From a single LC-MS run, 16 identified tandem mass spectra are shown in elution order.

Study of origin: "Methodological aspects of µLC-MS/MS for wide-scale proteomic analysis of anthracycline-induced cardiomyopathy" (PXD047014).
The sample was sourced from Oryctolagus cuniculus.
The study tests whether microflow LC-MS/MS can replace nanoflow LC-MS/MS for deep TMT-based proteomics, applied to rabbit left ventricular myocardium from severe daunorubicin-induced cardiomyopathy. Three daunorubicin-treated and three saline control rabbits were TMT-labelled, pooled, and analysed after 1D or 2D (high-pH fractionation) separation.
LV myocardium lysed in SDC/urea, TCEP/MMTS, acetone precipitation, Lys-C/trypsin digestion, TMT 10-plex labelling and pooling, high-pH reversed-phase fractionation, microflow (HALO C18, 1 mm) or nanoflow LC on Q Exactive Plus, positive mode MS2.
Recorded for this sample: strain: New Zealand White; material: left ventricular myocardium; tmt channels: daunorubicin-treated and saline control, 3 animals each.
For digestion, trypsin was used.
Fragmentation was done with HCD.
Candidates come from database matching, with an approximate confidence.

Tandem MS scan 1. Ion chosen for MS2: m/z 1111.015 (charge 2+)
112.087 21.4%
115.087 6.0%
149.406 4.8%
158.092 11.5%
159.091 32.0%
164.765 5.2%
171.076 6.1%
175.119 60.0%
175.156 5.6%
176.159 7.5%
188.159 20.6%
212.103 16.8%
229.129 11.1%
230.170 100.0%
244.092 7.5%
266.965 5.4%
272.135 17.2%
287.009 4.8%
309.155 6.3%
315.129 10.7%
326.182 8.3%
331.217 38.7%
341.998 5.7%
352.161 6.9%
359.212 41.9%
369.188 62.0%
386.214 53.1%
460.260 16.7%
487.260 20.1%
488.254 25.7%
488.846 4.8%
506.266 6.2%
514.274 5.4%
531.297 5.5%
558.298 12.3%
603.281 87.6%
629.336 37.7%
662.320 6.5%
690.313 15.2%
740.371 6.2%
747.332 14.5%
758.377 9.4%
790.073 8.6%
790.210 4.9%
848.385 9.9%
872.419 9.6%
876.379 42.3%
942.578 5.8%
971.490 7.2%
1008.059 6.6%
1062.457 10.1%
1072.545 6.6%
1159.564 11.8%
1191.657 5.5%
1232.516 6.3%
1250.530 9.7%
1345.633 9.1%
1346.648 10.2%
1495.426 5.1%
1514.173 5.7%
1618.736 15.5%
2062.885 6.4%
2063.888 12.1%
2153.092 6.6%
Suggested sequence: [+229.1629]-EEDSGEWSTVNEAATPNR
Estimated confidence: 99%
Formula: C89[13C]4H142N25[15N]O37 | Bonds covered: 16 of 17 | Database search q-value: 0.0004
Fragment matches:
y1 +R: 175.119
y3 +PN: 386.214
y4 +T: 487.260
y5 +A: 558.298
y6 +A: 629.336
y7 +E: 758.377
y8 +N: 872.419
y9 +V: 971.490
y10 +T: 1072.545
y11 +S: 1159.564
y12 +W: 1345.633
y15 +SGE: 1618.736
b1 +[+229.1629]-E: 359.212
b2 +E: 488.254
b3 +D: 603.281
b4 +S: 690.313
b5 +G: 747.332
b6 +E: 876.379
b7 +W: 1062.457
b9 +ST: 1250.530
y1-NH3: 158.092
y2-NH3: 272.135
y3-NH3: 369.188
y7-H2O: 740.371
b9-H2O: 1232.516
a1: 331.217
a2: 460.260
a4: 662.320
a6: 848.385
internal PN: 212.103
internal NE: 244.092
internal NEA: 315.129
R-NH3 immonium: 112.087
W immonium: 159.091
cleaved tag: 230.170

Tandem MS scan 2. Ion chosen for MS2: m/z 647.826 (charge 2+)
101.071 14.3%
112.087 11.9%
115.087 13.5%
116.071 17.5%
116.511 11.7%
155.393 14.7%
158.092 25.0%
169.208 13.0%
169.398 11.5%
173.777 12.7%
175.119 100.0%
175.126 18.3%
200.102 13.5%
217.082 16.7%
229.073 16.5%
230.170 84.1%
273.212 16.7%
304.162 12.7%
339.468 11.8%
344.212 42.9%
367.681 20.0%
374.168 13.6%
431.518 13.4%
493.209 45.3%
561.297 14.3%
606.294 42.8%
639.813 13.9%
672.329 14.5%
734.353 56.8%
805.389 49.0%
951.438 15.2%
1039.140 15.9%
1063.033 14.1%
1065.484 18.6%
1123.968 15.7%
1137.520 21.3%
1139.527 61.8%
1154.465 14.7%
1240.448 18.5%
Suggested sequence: [+229.1629]-NC[+45.9877]IQAVSER
Estimated confidence: 99%
Formula: C49[13C]4H92N15[15N]O17S2 | Bonds covered: 7 of 8 | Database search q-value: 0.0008
Fragment matches:
y1 +R: 175.119
y2 +E: 304.162
y5 +AVS: 561.297
y8 +C[+45.9877]IQ: 951.438
b1 +[+229.1629]-N: 344.212
b2 +C[+45.9877]: 493.209
b3 +I: 606.294
b4 +Q: 734.353
b5 +A: 805.389
y1-NH3: 158.092
y3-NH3: 374.168
y6-NH3: 672.329
internal QA: 200.102
internal SE: 217.082
Q immonium: 101.071
R-NH3 immonium: 112.087
cleaved tag: 230.170

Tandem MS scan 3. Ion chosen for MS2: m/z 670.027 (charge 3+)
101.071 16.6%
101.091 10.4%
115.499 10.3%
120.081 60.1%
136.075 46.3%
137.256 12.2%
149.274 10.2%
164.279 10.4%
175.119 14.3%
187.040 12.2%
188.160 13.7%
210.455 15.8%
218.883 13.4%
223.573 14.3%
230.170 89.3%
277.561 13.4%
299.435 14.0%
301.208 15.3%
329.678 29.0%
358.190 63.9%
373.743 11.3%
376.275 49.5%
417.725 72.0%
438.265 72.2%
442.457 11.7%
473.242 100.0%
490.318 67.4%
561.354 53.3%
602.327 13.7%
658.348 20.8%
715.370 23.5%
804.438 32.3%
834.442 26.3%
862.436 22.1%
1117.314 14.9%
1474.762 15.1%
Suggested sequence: [+229.1629]-AHYGGFTLQNEANK[+229.1629]
Estimated confidence: 99%
Formula: C84[13C]8H140N22[15N]2O26 | Bonds covered: 9 of 13 | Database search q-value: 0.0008
Fragment matches:
y1 +K[+229.1629]: 376.275
y2 +N: 490.318
y3 +A: 561.354
y5 +NE: 804.438
b1 +[+229.1629]-A: 301.208
b2 +H: 438.265
b4 +YG: 658.348
b4++: 329.678
b5 +G: 715.370
b5++: 358.190
b6 +F: 862.436
b7-H2O++: 473.242
a6: 834.442
Q immonium: 101.071
F immonium: 120.081
Y immonium: 136.075
cleaved tag: 230.170

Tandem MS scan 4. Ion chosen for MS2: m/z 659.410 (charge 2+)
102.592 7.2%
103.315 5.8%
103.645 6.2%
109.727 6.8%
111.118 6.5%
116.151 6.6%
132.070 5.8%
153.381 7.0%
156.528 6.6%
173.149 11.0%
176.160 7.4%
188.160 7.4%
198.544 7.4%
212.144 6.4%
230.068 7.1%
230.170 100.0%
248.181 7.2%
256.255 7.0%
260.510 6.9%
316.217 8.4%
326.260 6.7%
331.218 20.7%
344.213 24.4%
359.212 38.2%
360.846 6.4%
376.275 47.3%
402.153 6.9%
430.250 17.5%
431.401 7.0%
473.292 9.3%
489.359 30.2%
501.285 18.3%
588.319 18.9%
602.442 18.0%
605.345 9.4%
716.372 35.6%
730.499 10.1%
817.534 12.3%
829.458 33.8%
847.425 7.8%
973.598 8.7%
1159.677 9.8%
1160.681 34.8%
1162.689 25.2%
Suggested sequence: [+229.1629]-EAASQLLK[+229.1629]
Estimated confidence: 99%
Formula: C53[13C]8H106N12[15N]2O17 | Bonds covered: 7 of 7 | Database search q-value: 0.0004
Fragment matches:
y1 +K[+229.1629]: 376.275
y2 +L: 489.359
y3 +L: 602.442
y4 +Q: 730.499
y5 +S: 817.534
b1 +[+229.1629]-E: 359.212
b2 +A: 430.250
b3 +A: 501.285
b4 +S: 588.319
b5 +Q: 716.372
b6 +L: 829.458
a1: 331.218
a3: 473.292
cleaved tag: 230.170

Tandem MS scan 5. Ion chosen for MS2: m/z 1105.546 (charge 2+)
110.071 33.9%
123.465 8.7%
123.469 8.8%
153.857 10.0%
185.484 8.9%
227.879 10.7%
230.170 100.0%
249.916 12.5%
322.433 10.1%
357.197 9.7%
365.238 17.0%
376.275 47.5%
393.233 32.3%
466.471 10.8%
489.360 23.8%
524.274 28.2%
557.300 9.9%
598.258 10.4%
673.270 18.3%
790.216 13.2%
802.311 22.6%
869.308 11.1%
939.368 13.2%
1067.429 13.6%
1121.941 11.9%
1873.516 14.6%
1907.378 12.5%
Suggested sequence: [+229.1629]-YMC[+45.9877]EHQETISSHLK[+229.1629]
Estimated confidence: 99%
Formula: C89[13C]8H154N22[15N]2O28S3 | Bonds covered: 8 of 13 | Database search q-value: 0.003
Fragment matches:
y1 +K[+229.1629]: 376.275
y2 +L: 489.360
b1 +[+229.1629]-Y: 393.233
b2 +M: 524.274
b3 +C[+45.9877]: 673.270
b4 +E: 802.311
b5 +H: 939.368
b6 +Q: 1067.429
a1: 365.238
H immonium: 110.071
cleaved tag: 230.170

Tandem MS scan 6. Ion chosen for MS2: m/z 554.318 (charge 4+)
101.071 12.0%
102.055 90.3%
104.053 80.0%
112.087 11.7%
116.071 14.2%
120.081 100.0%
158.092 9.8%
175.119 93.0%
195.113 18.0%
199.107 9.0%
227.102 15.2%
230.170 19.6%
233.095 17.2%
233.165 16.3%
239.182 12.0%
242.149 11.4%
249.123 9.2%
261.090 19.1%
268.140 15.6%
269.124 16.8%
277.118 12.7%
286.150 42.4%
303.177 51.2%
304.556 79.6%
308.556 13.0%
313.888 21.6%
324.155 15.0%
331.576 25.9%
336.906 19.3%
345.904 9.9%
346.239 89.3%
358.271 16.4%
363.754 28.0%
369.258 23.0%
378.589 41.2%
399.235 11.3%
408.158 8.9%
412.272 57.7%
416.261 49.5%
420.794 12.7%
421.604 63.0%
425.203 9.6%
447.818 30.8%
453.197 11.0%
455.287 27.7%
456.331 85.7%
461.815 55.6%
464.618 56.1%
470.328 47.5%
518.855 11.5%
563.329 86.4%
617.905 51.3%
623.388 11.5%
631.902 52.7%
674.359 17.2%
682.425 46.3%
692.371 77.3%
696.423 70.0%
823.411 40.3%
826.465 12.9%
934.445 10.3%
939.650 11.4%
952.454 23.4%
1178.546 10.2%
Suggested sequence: [+229.1629]-RK[+229.1629]PVPPEEMEFIQR
Estimated confidence: 99%
Formula: C94[13C]8H166N24[15N]2O26S | Bonds covered: 11 of 13 | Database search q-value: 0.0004
Fragment matches:
y1 +R: 175.119
y2 +Q: 303.177
y3 +I: 416.261
y4 +F: 563.329
y5 +E: 692.371
y6 +M: 823.411
y7 +E: 952.454
y9 +PE: 1178.546
b3++ +[+229.1629]-RK[+229.1629]P: 420.794
b4 +V: 939.650
b4++: 470.328
b4+++: 313.888
b5++ +P: 518.855
b5+++: 346.239
b6+++ +P: 378.589
b7++ +E: 631.902
b7+++: 421.604
b8++ +E: 696.423
b8+++: 464.618
b10++ +ME: 826.465
y1-NH3: 158.092
y2-NH3: 286.150
y3-NH3: 399.235
y5-H2O: 674.359
y7-H2O: 934.445
b2-NH3++: 363.754
b4-NH3++: 461.815
b7-NH3++: 623.388
internal PP: 195.113
internal PE-CO: 199.107
internal PE: 227.102
internal EM-CO: 233.095
internal IQ: 242.149
internal EF-CO: 249.123
internal EM: 261.090
internal EF: 277.118
internal PPE: 324.155
internal MEF: 408.158
internal PPEE: 453.197
Q immonium: 101.071
E immonium: 102.055
M immonium: 104.053
R-NH3 immonium: 112.087
F immonium: 120.081
cleaved tag: 230.170

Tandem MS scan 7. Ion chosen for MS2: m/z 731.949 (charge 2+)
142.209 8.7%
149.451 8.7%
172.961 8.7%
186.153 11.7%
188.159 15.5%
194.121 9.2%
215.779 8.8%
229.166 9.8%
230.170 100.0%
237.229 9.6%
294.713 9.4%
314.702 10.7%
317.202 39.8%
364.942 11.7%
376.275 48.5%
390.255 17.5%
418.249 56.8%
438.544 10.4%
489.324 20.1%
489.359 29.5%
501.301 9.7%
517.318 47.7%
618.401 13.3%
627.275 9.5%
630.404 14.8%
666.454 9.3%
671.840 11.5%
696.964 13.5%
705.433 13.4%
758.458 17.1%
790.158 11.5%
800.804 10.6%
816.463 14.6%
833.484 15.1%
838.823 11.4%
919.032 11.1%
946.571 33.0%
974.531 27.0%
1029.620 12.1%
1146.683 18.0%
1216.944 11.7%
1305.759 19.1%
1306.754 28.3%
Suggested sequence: [+229.1629]-STVLQSELK[+229.1629]
Estimated confidence: 99%
Formula: C59[13C]8H117N13[15N]2O20 | Bonds covered: 8 of 8 | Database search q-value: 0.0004
Fragment matches:
y1 +K[+229.1629]: 376.275
y2 +L: 489.359
y3 +E: 618.401
y4 +S: 705.433
y5 +Q: 833.484
y6 +L: 946.571
y8 +TV: 1146.683
b1 +[+229.1629]-S: 317.202
b2 +T: 418.249
b3 +V: 517.318
b4 +L: 630.404
b5 +Q: 758.458
b7 +SE: 974.531
y5-NH3: 816.463
a2: 390.255
a3: 489.324
cleaved tag: 230.170

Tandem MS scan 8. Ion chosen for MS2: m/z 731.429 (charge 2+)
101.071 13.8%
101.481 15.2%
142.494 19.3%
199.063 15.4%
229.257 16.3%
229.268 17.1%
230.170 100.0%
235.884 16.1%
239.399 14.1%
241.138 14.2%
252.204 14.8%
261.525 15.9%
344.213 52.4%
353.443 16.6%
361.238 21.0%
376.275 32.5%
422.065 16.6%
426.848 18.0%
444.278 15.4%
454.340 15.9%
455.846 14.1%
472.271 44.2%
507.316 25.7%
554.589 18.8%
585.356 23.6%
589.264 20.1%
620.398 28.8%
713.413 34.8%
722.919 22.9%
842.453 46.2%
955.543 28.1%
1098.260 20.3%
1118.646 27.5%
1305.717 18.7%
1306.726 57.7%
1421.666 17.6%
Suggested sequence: [+229.1629]-NQLQEIMK[+229.1629]
Estimated confidence: 99%
Formula: C58[13C]8H114N14[15N]2O18S | Bonds covered: 7 of 7 | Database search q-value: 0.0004
Fragment matches:
y1 +K[+229.1629]: 376.275
y2 +M: 507.316
y3 +I: 620.398
y7: 1118.646
b1 +[+229.1629]-N: 344.213
b2 +Q: 472.271
b3 +L: 585.356
b4 +Q: 713.413
b5 +E: 842.453
b6 +I: 955.543
a2: 444.278
precursor-NH3++: 722.919
Q immonium: 101.071
cleaved tag: 230.170

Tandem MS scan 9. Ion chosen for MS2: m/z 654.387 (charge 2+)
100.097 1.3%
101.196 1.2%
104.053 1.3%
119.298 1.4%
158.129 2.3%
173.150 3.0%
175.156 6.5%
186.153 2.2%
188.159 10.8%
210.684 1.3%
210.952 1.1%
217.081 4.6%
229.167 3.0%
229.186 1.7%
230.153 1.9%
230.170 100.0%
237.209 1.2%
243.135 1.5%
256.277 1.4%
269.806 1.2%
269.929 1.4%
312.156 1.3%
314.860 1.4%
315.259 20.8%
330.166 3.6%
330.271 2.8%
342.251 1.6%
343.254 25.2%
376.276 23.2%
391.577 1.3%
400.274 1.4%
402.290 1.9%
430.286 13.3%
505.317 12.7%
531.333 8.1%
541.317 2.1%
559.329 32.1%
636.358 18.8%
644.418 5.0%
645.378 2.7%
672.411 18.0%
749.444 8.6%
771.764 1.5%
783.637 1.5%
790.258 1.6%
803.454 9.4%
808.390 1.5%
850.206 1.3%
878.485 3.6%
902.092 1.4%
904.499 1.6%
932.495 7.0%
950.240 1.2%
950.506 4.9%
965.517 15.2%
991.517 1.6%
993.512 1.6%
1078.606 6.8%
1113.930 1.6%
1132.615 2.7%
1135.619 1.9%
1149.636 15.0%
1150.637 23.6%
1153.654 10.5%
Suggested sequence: [+229.1629]-LSEIMEK[+229.1629]
Estimated confidence: 99%
Formula: C52[13C]8H104N10[15N]2O17S | Bonds covered: 6 of 6 | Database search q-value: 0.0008
Fragment matches:
y1 +K[+229.1629]: 376.276
y2 +E: 505.317
y3 +M: 636.358
y4 +I: 749.444
y5 +E: 878.485
y6 +S: 965.517
b1 +[+229.1629]-L: 343.254
b2 +S: 430.286
b3 +E: 559.329
b4 +I: 672.411
b5 +M: 803.454
b6 +E: 932.495
b3-H2O: 541.317
a1: 315.259
a2: 402.290
a3: 531.333
a4: 644.418
a6: 904.499
precursor-H2O++: 645.378
internal SE: 217.081
internal EI: 243.135
internal SEI-H2O: 312.156
internal SEI: 330.166
M immonium: 104.053
cleaved tag: 230.170

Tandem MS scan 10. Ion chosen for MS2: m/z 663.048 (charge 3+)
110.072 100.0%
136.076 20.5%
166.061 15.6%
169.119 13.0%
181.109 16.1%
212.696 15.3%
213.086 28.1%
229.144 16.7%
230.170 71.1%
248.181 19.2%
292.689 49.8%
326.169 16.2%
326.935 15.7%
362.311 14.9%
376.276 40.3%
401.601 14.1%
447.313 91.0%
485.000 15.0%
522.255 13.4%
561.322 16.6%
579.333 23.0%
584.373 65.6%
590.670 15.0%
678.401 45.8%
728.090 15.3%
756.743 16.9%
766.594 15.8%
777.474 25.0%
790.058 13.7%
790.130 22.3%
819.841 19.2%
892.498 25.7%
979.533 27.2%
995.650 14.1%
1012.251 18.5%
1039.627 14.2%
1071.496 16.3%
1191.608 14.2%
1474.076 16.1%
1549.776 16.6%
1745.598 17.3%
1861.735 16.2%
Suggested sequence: [+229.1629]-FTTVVDSPDLVHAK[+229.1629]
Estimated confidence: 99%
Formula: C85[13C]8H149N19[15N]2O26 | Bonds covered: 9 of 13 | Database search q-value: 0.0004
Fragment matches:
y1 +K[+229.1629]: 376.276
y2 +A: 447.313
y3 +H: 584.373
y3++: 292.689
b3 +[+229.1629]-FTT: 579.333
b4 +V: 678.401
b5 +V: 777.474
b6 +D: 892.498
b7 +S: 979.533
b9 +PD: 1191.608
b3-H2O: 561.322
internal PD: 213.086
internal PDL: 326.169
H immonium: 110.072
cleaved tag: 230.170

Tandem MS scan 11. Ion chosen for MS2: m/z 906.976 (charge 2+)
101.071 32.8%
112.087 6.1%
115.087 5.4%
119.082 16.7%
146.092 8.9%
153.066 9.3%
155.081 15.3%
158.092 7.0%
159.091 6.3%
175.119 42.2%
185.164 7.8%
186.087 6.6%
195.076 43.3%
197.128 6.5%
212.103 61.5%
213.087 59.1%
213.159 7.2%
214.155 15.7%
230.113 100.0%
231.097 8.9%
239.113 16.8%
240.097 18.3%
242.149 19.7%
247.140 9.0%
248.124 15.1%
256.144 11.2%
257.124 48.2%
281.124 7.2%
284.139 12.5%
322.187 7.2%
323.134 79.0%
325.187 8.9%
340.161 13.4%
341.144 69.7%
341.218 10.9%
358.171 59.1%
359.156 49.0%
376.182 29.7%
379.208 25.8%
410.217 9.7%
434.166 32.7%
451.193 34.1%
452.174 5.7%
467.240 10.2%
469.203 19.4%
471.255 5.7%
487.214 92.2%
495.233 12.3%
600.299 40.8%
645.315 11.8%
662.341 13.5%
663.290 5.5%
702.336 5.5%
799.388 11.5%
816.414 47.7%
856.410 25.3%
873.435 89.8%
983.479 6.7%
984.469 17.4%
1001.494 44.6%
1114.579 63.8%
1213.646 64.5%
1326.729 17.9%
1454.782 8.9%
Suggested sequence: [+42.0106]-STQQIVLQGPGPWGFR
Estimated confidence: 99%
Formula: C83H125N23O23 | Bonds covered: 12 of 15 | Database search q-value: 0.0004
Fragment matches:
y1 +R: 175.119
y2 +F: 322.187
y3 +G: 379.208
y5 +PW: 662.341
y7 +PG: 816.414
y8 +G: 873.435
y9 +Q: 1001.494
y10 +L: 1114.579
y11 +V: 1213.646
y12 +I: 1326.729
y13 +Q: 1454.782
b2 +[+42.0106]-ST: 231.097
b3 +Q: 359.156
b4 +Q: 487.214
b5 +I: 600.299
y1-NH3: 158.092
y5-NH3: 645.315
y6-NH3: 702.336
y7-NH3: 799.388
y8-NH3: 856.410
y9-NH3: 984.469
b2-H2O: 213.087
b3-H2O: 341.144
b4-H2O: 469.203
internal GP: 155.081
internal IV-CO: 185.164
internal QG: 186.087
internal GPG: 212.103
internal IV: 213.159
internal QI-CO: 214.155
internal TQ: 230.113
internal QI: 242.149
internal PW-CO: 256.144
internal QQ: 257.124
internal PW: 284.139
internal QGPG: 340.161
internal QIV: 341.218
internal TQQ: 358.171
internal TQQI: 471.255
internal PGPWG: 495.233
Q immonium: 101.071
R-NH3 immonium: 112.087
W immonium: 159.091

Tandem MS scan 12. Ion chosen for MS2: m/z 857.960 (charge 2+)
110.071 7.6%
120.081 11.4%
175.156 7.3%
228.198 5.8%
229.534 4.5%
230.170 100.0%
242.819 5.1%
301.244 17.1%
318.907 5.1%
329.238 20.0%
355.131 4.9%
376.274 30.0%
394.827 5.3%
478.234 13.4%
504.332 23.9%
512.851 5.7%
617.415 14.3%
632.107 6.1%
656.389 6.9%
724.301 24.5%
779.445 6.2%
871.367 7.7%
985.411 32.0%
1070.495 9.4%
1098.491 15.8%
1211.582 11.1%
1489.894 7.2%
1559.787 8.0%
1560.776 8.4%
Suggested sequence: [+229.1629]-VC[+45.9877]MDFNIIQK[+229.1629]
Estimated confidence: 99%
Formula: C70[13C]8H129N15[15N]2O19S3 | Bonds covered: 8 of 9 | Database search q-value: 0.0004
Fragment matches:
y1 +K[+229.1629]: 376.274
y2 +Q: 504.332
y3 +I: 617.415
b1 +[+229.1629]-V: 329.238
b2 +C[+45.9877]: 478.234
b4 +MD: 724.301
b5 +F: 871.367
b6 +N: 985.411
b7 +I: 1098.491
b8 +I: 1211.582
a1: 301.244
a7: 1070.495
F immonium: 120.081
cleaved tag: 230.170

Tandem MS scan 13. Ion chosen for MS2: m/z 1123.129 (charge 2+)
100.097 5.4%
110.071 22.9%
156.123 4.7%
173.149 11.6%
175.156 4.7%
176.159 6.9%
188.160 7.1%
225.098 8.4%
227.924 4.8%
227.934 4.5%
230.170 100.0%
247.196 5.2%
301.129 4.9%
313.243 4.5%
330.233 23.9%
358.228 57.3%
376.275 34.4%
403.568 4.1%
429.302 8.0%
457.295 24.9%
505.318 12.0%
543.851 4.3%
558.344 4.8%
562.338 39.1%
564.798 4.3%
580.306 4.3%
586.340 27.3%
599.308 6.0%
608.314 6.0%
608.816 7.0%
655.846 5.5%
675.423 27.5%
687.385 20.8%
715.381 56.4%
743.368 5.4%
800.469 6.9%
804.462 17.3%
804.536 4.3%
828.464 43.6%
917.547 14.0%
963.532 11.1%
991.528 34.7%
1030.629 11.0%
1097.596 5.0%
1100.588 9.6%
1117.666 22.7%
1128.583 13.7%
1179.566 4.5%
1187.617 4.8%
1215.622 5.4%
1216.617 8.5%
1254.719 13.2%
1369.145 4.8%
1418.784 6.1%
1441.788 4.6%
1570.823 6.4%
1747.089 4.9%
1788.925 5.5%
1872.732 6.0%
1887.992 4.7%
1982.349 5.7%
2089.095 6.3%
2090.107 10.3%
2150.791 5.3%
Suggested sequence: [+229.1629]-QVEELYHSLLELGEK[+229.1629]
Estimated confidence: 99%
Formula: C96[13C]8H167N21[15N]2O31 | Bonds covered: 14 of 14 | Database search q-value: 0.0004
Fragment matches:
y1 +K[+229.1629]: 376.275
y2 +E: 505.318
y3 +G: 562.338
y4 +L: 675.423
y5 +E: 804.462
y6 +L: 917.547
y7 +L: 1030.629
y8 +S: 1117.666
y9 +H: 1254.719
b1 +[+229.1629]-Q: 358.228
b2 +V: 457.295
b3 +E: 586.340
b4 +E: 715.381
b5 +L: 828.464
b6 +Y: 991.528
b7 +H: 1128.583
b7++: 564.798
b8 +S: 1215.622
b8++: 608.314
b10 +LL: 1441.788
b11 +E: 1570.823
b8-H2O++: 599.308
b9-H2O++: 655.846
a1: 330.233
a2: 429.302
a3: 558.344
a4: 687.385
a5: 800.469
a6: 963.532
a7: 1100.588
a8: 1187.617
internal HS: 225.098
internal YH: 301.129
H immonium: 110.071
cleaved tag: 230.170
b8++ isotope: 608.816

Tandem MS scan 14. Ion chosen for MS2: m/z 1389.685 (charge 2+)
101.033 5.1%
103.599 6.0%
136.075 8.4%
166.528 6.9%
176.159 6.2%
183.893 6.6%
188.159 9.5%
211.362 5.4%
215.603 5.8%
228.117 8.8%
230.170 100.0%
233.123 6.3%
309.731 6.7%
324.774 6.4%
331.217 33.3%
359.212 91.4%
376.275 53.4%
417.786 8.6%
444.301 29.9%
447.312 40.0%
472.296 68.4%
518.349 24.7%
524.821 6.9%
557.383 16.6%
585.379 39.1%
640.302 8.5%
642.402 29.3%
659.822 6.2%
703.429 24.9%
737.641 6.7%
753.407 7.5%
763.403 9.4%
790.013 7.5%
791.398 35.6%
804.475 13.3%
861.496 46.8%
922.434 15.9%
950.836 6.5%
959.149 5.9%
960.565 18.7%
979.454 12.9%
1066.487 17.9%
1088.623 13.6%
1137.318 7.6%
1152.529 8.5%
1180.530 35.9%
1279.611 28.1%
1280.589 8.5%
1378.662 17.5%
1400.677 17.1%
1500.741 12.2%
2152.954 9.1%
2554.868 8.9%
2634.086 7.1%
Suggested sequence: [+229.1629]-ELLGC[+45.9877]MGSNVVYC[+45.9877]GAVGTGQAAK[+229.1629]
Estimated confidence: 99%
Formula: C111[13C]8H198N28[15N]2O35S5 | Bonds covered: 19 of 22 | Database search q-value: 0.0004
Fragment matches:
y1 +K[+229.1629]: 376.275
y2 +A: 447.312
y3 +A: 518.349
y5 +GQ: 703.429
y6 +T: 804.475
y7 +G: 861.496
y8 +V: 960.565
y10 +GA: 1088.623
y12 +YC[+45.9877]: 1400.677
b1 +[+229.1629]-E: 359.212
b2 +L: 472.296
b3 +L: 585.379
b4 +G: 642.402
b5 +C[+45.9877]: 791.398
b6 +M: 922.434
b7 +G: 979.454
b8 +S: 1066.487
b9 +N: 1180.530
b10 +V: 1279.611
b11 +V: 1378.662
a1: 331.217
a2: 444.301
a3: 557.383
a5: 763.403
Y immonium: 136.075
cleaved tag: 230.170

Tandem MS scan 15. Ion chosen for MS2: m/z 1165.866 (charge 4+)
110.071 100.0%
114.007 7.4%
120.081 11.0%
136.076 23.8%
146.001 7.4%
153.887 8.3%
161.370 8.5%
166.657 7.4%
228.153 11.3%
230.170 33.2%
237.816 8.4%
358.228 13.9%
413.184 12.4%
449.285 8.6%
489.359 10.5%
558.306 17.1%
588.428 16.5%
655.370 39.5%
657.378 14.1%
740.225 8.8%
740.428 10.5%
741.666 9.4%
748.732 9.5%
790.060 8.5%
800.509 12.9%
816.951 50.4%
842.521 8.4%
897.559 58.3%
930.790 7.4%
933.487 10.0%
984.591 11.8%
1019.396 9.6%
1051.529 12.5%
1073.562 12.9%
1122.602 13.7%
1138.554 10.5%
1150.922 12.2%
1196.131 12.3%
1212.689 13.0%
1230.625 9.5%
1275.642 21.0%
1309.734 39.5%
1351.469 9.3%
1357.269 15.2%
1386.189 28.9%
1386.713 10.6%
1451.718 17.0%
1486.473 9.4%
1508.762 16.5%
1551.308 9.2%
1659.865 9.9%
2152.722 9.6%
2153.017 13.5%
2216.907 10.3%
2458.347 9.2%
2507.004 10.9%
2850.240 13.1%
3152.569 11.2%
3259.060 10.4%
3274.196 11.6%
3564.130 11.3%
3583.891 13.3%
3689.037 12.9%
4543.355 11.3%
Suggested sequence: [+229.1629]-QEAVFENLDK[+229.1629]PGETQVFSYEMLHVTPPMSPPDVLK[+229.1629]
Estimated confidence: 90%
Formula: C203[13C]12H334N45[15N]3O62S2 | Bonds covered: 15 of 34 | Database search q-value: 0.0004
Fragment matches:
y2 +LK[+229.1629]: 489.359
y3 +V: 588.428
y5 +PD: 800.509
y6 +P: 897.559
y6++: 449.285
y7 +S: 984.591
y9 +PM: 1212.689
y10 +P: 1309.734
y10++: 655.370
b1 +[+229.1629]-Q: 358.228
b3 +EA: 558.306
b4 +V: 657.378
b6 +FE: 933.487
b9 +NLD: 1275.642
b10++ +K[+229.1629]: 816.951
b16++: 1122.602
b17++ +F: 1196.131
internal PPMS: 413.184
H immonium: 110.071
F immonium: 120.081
Y immonium: 136.076
cleaved tag: 230.170

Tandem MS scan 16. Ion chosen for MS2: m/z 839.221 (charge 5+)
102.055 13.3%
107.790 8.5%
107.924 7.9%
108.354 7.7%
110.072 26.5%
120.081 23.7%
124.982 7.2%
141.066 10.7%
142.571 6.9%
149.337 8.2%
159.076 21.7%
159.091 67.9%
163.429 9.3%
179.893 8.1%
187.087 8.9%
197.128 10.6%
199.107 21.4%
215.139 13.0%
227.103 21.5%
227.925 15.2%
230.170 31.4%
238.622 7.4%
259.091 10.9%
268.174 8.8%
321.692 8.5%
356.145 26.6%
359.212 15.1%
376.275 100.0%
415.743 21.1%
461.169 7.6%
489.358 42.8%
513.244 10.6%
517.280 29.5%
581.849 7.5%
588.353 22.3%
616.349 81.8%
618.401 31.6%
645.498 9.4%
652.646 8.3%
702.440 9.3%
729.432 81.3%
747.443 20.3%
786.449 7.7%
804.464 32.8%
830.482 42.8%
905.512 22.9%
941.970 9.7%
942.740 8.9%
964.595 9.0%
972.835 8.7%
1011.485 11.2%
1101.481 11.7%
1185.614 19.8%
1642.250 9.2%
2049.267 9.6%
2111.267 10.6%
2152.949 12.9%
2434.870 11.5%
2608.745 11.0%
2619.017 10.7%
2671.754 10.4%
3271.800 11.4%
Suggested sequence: [+229.1629]-ETGVITPEEFVAAGDHLVHHC[+45.9877]PTWQWATGEELK[+229.1629]
Estimated confidence: 90%
Formula: C183[13C]8H285N45[15N]2O55S2 | Bonds covered: 13 of 32 | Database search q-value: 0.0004
Fragment matches:
y1 +K[+229.1629]: 376.275
y2 +L: 489.358
y3 +E: 618.401
y4 +E: 747.443
y5 +G: 804.464
y6 +T: 905.512
b1 +[+229.1629]-E: 359.212
b3 +TG: 517.280
b4 +V: 616.349
b5 +I: 729.432
b6 +T: 830.482
b9 +PEE: 1185.614
b16++: 941.970
y5-H2O: 786.449
a4: 588.353
internal TG-H2O: 141.066
internal TG: 159.076
internal IT-H2O: 197.128
internal TP: 199.107
internal IT: 215.139
internal PE: 227.103
internal EE: 259.091
internal PEE: 356.145
internal PTWQ: 513.244
E immonium: 102.055
H immonium: 110.072
F immonium: 120.081
W immonium: 159.091
cleaved tag: 230.170